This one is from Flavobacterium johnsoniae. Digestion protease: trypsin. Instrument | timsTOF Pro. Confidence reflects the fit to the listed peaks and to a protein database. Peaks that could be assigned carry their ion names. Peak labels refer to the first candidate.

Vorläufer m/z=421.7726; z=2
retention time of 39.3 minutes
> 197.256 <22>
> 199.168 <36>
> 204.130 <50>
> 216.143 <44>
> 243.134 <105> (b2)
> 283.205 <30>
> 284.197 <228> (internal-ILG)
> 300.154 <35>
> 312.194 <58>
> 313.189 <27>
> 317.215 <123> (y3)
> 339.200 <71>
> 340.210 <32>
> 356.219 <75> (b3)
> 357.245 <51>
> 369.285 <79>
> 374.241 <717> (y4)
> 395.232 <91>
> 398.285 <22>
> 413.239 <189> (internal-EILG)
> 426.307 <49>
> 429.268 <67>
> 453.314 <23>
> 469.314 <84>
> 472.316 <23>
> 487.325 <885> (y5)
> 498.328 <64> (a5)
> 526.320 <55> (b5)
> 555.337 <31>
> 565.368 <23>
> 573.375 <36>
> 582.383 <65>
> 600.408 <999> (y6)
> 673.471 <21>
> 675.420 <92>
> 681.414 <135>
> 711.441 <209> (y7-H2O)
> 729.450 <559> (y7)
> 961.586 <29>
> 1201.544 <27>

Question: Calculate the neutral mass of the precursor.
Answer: 841.531 Da, which is the difference m/z − 1.00728 multiplied by 2.

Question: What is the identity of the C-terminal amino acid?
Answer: It is lysine (K).

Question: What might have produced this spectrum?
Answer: LEILGIGK
Conf.: high, 99%
Not ruled out: none found